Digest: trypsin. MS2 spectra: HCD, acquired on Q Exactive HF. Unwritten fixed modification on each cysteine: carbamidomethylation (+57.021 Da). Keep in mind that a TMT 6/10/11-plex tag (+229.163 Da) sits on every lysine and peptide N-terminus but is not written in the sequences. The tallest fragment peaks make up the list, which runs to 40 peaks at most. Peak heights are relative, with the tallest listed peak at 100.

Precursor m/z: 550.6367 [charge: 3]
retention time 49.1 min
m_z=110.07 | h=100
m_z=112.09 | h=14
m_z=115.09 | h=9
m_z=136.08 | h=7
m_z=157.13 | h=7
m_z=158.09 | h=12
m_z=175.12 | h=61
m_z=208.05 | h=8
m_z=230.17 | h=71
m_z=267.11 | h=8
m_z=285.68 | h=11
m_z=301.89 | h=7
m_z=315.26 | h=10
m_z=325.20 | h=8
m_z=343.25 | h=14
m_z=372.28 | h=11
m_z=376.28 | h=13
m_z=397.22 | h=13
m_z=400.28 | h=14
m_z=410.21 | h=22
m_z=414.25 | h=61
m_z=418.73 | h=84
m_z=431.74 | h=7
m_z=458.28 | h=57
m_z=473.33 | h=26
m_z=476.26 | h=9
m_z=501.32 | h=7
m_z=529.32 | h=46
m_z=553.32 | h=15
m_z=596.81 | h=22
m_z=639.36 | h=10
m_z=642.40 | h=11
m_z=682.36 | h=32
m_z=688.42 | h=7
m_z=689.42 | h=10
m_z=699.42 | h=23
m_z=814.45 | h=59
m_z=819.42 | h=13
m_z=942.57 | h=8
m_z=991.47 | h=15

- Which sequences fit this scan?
  * LDAIGDHERPAAR	0.99

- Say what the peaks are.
  110.07 imm H, 112.09 imm R-NH3, 158.09 y1-NH3, 175.12 y1, 230.17 cleaved tag, 267.11 internal-HE, 285.68 y5^2+, 315.26 a1, 343.25 b1, 397.22 y4-NH3, 410.21 y7-NH3^2+, 414.25 y4, 418.73 y7^2+, 458.28 b2, 476.26 b7^2+, 501.32 a3, 529.32 b3, 553.32 y5-NH3, 596.81 y11^2+, 642.40 b4, 682.36 y6-NH3, 699.42 b5, 814.45 b6, 819.42 y7-NH3, 991.47 y9-NH3

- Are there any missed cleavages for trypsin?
  The peptide contains none.

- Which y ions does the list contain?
  y1, y4, y5, y7 and y11.

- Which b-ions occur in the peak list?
  b1, b2, b3, b4, b5, b6 and b7.